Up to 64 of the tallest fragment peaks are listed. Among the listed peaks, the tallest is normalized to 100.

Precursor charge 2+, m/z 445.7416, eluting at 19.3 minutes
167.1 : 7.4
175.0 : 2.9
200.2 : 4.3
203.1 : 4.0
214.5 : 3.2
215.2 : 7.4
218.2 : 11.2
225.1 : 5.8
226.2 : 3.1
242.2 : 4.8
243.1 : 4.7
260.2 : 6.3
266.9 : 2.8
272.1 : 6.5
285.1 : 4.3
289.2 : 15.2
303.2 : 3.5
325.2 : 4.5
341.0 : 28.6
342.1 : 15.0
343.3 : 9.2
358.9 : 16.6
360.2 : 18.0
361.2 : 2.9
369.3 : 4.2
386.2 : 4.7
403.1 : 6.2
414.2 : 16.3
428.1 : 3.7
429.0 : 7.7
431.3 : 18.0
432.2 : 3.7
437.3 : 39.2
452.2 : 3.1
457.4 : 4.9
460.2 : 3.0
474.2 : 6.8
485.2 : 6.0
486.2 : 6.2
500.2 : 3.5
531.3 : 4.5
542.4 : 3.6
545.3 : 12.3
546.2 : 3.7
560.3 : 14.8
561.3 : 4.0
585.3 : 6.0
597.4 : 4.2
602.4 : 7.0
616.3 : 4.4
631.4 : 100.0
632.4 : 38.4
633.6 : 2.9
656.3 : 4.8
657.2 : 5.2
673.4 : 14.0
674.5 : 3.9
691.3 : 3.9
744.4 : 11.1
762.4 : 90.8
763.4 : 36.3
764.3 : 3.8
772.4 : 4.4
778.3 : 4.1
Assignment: KMAEAAAAK [99%]
Molecular formula: C37H67N11O12S
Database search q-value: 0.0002
Observed mass: 889.469 Da
Order not shown by the fragments: none
Peak labels:
mz,ion
631.4,y7
762.4,y8
632.4,y7 M+1
763.4,y8 M+1
360.2,y4
431.3,y5
414.2,y5-NH3
289.2,y3
560.3,y6
673.4,b7
218.2,y2
744.4,b8
602.4,b6
260.2,b2
585.3,b6-NH3
656.3,b7-NH3
242.2,b2-H2O
531.3,b5
561.3,y6 M+1
674.5,b7 M+1
542.4,y6-H2O
303.2,a3
460.2,b4
361.2,y4 M+1

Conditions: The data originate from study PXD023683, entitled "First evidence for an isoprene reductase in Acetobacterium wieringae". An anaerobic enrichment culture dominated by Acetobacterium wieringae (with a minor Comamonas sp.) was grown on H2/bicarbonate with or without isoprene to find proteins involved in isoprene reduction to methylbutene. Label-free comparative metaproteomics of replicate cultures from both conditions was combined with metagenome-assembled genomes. Conditions of this sample: organism: enrichment culture (Acetobacterium wieringae and Comamonas sp.); material: cells; medium: H2/bicarbonate minimal medium; treatment: no isoprene; time: 10 days. Protease used: trypsin. The instrument was Orbitrap Fusion Lumos, and the fragmentation method was HCD. The fragment scans are low resolution (about ±0.5 m/z).